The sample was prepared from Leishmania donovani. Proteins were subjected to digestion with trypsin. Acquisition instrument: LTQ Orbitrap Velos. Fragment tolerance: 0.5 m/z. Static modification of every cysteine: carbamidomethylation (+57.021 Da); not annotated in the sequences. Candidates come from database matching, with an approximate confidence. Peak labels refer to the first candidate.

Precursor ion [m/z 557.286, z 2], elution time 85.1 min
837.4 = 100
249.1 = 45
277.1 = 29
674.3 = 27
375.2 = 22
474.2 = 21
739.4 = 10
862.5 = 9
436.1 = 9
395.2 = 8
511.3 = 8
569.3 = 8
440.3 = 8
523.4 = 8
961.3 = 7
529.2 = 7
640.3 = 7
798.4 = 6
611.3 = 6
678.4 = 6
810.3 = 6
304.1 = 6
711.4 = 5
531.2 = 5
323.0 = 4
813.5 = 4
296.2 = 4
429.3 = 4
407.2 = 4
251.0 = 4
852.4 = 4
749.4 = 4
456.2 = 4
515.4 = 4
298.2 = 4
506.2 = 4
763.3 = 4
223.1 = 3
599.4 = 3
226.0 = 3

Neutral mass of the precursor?
The expression (m/z − 1.00728) × 2 evaluates to 1112.557 Da.

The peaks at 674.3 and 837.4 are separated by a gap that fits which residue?
The peaks are 163.1 apart, matching tyrosine (Y) with residue mass 163.1.

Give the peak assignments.
304.1 is y2, 375.2 is y3, 474.2 is y4, 674.3 is y6, 837.4 is y7, 277.1 is b2, 440.3 is b3, 569.3 is b4, 640.3 is b5, 739.4 is b6, 810.3 is b7, 456.2 is y4-H2O, 249.1 is a2, 711.4 is a6

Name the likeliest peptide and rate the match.
- YLYEAVAER (prob. 99%)